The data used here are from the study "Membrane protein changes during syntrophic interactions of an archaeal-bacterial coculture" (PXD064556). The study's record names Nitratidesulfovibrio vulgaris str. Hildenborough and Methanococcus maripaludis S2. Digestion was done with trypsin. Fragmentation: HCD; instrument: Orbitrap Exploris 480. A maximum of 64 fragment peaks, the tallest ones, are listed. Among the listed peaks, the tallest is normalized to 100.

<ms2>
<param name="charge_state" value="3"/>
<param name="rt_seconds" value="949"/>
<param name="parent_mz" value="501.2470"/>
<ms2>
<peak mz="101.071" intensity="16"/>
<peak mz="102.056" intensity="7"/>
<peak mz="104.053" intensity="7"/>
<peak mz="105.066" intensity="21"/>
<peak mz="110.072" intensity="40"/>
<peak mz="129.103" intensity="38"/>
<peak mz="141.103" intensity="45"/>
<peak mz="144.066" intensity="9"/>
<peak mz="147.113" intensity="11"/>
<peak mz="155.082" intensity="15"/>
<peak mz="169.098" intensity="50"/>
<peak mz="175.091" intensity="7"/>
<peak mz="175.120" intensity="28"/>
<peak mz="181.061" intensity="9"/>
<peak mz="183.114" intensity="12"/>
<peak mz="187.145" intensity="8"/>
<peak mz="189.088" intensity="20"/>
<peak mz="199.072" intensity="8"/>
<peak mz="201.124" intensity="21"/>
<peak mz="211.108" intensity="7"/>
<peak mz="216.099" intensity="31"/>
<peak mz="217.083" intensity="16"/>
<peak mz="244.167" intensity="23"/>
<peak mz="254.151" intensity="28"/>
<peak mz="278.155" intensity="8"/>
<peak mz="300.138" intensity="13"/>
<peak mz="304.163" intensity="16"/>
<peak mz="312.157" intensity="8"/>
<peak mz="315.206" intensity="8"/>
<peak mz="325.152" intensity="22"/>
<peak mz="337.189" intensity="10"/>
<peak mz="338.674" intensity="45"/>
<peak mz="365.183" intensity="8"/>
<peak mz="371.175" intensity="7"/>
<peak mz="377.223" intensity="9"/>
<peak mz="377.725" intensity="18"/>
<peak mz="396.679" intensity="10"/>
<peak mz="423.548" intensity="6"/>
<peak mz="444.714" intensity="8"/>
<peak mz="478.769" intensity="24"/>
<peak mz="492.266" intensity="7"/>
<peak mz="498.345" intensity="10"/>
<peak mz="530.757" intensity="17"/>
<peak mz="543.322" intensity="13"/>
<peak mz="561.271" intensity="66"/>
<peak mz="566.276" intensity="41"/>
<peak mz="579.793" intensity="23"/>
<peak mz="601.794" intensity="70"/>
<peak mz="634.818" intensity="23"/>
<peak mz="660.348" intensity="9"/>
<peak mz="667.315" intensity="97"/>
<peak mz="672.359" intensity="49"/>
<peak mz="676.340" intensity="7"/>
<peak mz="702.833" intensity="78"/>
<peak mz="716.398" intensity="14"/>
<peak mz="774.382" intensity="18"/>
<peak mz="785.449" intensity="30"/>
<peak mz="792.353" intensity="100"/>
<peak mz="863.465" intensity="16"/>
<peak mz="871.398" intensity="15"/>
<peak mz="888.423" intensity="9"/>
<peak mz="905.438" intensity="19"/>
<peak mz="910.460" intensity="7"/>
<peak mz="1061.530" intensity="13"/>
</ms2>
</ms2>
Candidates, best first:
1. PAMAAATPDSREER	0.99
Calculated monoisotopic mass: 1500.6991 Da; Mass error: +13.4 ppm; Intensity explained: 39%; Bond coverage: 9 of 13; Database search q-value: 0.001; Protein match: DUF4412 domain-containing protein (Dvul_2378, A0A0H3AAN7); Stretches of unproven order: A6-T7, P8-D9, S10-E12
Assignments:
| m/z | ion |
|---|---|
| 102.056 | Imm-E |
| 104.053 | Imm-M |
| 141.103 | a2 |
| 169.098 | b2 |
| 175.120 | y1 |
| 300.138 | b3 |
| 304.163 | y2 |
| 338.674 | y5^2+ |
| 371.175 | b4 |
| 444.714 | y7^2+ |
| 530.757 | y9^2+ |
| 566.276 | y10^2+ |
| 601.794 | y11^2+ |
| 667.315 | y12^2+ |
| 676.340 | y5 |
| 702.833 | y13^2+ |
| 871.398 | y7-17 |
| 888.423 | y7 |